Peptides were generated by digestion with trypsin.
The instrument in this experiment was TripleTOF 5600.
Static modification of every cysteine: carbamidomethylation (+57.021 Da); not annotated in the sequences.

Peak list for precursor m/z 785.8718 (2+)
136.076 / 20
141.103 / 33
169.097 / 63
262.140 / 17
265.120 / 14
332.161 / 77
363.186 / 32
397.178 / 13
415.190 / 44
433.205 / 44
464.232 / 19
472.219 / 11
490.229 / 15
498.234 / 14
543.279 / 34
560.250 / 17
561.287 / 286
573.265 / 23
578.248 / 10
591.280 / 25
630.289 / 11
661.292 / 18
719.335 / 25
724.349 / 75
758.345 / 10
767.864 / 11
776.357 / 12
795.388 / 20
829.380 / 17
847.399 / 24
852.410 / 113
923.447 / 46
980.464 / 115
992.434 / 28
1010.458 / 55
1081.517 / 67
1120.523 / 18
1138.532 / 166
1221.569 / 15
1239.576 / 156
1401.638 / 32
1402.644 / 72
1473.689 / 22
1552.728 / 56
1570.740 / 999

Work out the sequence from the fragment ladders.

The precursor ion at m/z 785.8718 carries charge 2+, so its neutral mass is 1569.729 Da.

Starting from water plus a proton (19.018), the y series reads from the C-terminus:
y2 262.140: +243.122 = possibly D + K, or R + S (order not shown)
y3 363.186: +101.046 = T
y4 464.232: +101.046 = T
y5 561.287: +97.055 = P
y6 724.349: +163.062 = Y
y7 795.388: +71.039 = A
y8 852.410: +57.022 = G
y9 923.447: +71.037 = A
y10 980.464: +57.017 = G
y11 1081.517: +101.053 = T
y12 1138.532: +57.015 = G
y13 1239.576: +101.044 = T
y14 1402.644: +163.068 = Y
y15 1473.689: +71.045 = A
Between the last y ion and the whole peptide (MH+): 97.05 = P

The b series goes from the N-terminus, and its starting value is a proton (1.007):
b2 169.097: +168.090 = possibly A + P (order not shown)
b3 332.161: +163.064 = Y
b4 433.205: +101.044 = T
b5 490.229: +57.024 = G
b6 591.280: +101.051 = T
b? 719.335: +128.055 = possibly Q, or A + G (order not shown)
b? 776.357: +57.022 = G
b? 847.399: +71.042 = A
b? 1010.458: +163.059 = Y

Together the steps give PAYTGTGAGAYPTT[243.122 Da], with each open stretch written as its mass.

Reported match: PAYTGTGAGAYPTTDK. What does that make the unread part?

The gap of 243.122 is DK, calculated 243.122.
Its calculated mass is 1569.731 Da, and the precursor gives 1569.729.

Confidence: 99%
Peak assignments: 262.140 = y2; 363.186 = y3; 464.232 = y4; 561.287 = y5; 724.349 = y6; 795.388 = y7; 852.410 = y8; 923.447 = y9; 980.464 = y10; 1081.517 = y11; 1138.532 = y12; 1239.576 = y13; 1402.644 = y14; 1473.689 = y15; 169.097 = b2; 332.161 = b3; 433.205 = b4; 490.229 = b5; 591.280 = b6; 719.335 = b8; 776.357 = b9; 847.399 = b10; 1010.458 = b11; 543.279 = y5-H2O; 1120.523 = y12-H2O; 1221.569 = y13-H2O; 472.219 = b5-H2O; 573.265 = b6-H2O; 630.289 = b7-H2O; 758.345 = b9-H2O; 829.380 = b10-H2O; 992.434 = b11-H2O; 141.103 = a2; 1570.740 = precursor; 265.120 = int. YT; 136.076 = immonium Y